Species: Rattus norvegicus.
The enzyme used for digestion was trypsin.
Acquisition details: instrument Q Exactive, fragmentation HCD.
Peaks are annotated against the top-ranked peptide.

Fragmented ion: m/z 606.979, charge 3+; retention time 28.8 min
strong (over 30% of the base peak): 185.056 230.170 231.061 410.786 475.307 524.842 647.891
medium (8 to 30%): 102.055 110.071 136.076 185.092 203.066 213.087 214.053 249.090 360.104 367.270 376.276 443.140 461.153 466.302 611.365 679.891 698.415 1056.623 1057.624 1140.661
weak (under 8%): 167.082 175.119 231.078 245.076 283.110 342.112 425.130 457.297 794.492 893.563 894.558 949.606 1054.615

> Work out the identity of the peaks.
y4^2 (475.307), y5^2 (524.842), y3^2 (410.786), b2 (231.061), y7-CH4SO^2 (647.891), whole tag (230.170), a2 (203.066), y1 (376.276), immonium E (102.055), immonium Y (136.076), b3 (360.104), b4-H2O (443.140), y2^2 (367.270), TM[Oxidation] internal (249.090), y7^2 (679.891), y4-H2O^2 (466.302), b4 (461.153), y4 (949.606), DE internal (245.076), TM[Oxidation]-H2O internal (231.078)

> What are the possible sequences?
DDETM[Oxidation]YVESK[TMT6plex]K[TMT6plex] [0.99]

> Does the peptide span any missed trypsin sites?
The count is 1, after K10.